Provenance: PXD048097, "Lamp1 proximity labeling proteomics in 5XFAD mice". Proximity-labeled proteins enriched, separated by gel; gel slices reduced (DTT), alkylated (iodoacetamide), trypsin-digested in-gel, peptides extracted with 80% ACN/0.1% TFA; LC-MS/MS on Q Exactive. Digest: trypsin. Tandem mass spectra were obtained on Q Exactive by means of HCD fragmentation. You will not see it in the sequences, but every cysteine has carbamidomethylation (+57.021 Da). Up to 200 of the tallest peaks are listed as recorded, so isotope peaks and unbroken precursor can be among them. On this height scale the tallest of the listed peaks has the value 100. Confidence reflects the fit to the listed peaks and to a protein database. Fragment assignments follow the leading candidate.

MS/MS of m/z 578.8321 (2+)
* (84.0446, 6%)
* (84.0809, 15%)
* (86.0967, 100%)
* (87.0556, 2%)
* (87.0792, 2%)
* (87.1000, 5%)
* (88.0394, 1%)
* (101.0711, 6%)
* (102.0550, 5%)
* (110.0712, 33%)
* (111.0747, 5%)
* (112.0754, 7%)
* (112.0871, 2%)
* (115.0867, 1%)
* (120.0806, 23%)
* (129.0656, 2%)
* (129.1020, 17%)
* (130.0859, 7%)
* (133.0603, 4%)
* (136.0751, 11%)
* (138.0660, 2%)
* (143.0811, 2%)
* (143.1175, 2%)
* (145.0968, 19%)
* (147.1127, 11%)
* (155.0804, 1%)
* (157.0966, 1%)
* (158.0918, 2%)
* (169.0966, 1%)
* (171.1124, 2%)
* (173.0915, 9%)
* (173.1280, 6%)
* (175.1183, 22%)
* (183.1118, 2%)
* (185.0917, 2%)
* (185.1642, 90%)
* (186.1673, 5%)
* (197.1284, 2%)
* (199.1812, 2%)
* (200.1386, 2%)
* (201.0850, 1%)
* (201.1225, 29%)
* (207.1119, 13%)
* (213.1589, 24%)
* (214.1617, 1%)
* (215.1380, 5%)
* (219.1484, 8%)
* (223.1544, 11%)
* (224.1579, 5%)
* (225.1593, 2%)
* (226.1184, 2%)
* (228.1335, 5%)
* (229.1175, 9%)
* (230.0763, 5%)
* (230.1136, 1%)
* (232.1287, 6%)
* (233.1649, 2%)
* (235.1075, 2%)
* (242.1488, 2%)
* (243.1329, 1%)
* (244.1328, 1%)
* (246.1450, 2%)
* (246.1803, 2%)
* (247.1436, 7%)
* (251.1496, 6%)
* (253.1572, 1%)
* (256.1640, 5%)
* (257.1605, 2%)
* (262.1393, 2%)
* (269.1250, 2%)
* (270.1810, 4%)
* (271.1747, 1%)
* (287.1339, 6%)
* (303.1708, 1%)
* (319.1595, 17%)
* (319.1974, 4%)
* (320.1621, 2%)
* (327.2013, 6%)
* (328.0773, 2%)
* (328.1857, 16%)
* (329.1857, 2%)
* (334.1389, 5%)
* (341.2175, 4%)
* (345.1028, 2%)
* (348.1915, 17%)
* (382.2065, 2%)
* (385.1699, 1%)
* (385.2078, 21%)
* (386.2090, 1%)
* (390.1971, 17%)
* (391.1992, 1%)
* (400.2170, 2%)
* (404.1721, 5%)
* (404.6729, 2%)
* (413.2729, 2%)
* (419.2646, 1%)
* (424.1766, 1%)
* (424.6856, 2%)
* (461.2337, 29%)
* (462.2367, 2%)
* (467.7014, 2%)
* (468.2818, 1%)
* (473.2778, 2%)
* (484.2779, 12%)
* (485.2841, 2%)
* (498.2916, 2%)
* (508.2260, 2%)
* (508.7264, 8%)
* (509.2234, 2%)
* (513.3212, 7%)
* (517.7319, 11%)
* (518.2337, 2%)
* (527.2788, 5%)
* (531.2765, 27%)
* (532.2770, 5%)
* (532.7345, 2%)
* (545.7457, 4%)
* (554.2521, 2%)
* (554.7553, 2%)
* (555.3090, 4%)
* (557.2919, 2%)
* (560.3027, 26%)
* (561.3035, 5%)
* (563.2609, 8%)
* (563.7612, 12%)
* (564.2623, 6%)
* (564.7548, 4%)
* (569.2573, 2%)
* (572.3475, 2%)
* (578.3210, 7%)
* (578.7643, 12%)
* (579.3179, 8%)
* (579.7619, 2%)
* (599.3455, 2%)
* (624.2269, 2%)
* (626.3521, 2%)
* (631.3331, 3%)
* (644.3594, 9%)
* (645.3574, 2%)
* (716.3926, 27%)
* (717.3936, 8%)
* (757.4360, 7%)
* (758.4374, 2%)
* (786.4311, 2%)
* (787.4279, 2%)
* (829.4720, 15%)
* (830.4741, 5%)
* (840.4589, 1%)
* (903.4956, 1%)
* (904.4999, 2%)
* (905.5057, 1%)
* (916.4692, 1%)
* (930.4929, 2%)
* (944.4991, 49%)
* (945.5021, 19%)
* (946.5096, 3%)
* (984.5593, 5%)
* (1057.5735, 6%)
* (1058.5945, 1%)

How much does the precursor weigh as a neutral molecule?
First m/z − 1.00728, then × 2: 1155.650 Da.

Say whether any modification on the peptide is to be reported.
Yes, the peptide is modified: formylation on K5.

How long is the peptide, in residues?
Number of residues: 11.

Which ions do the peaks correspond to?
  84.0809 K-17 immonium
  86.0967 L/I immonium
  87.1000 L/I immonium isotope
  88.0394 D immonium
  101.0711 int(AG-28)
  115.0867 int(AA-28)
  129.0656 int(AG)
  129.1020 y(1)-18
  130.0859 y(1)-17
  143.0811 int(AA)
  143.1175 int(VA-28)
  147.1127 y(1)
  171.1124 int(VA)
  185.1642 a(2)
  186.1673 a(2) isotope
  201.1225 int(ID-28)
  213.1589 b(2)
  214.1617 b(2) isotope
  229.1175 int(ID)
  242.1488 int(VAA)
  256.1640 int(K[Formyl]V)
  262.1393 y(2)
  270.1810 int(IK[Formyl])
  319.1595 y(3)
  320.1621 y(3) isotope
  327.2013 int(K[Formyl]VA)
  328.1857 b(3)
  329.1857 b(3) isotope
  385.2078 int(DIK[Formyl])
  386.2090 int(DIK[Formyl]) isotope
  390.1971 y(4)
  391.1992 y(4) isotope
  461.2337 y(5)
  462.2367 y(5) isotope
  484.2779 int(DIK[Formyl]V)
  485.2841 int(DIK[Formyl]V) isotope
  498.2916 int(IDIK[Formyl])
  560.3027 y(6)
  561.3035 y(6) isotope
  716.3926 y(7)
  717.3936 y(7) isotope
  829.4720 y(8)
  830.4741 y(8) isotope
  944.4991 y(9)
  945.5021 y(9) isotope
  946.5096 y(9) 2nd isotope
  1057.5735 y(10)

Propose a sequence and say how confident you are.
1. VIDIK[Formyl]VAAGDK | fairly confident

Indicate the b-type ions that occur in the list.
b2 and b3.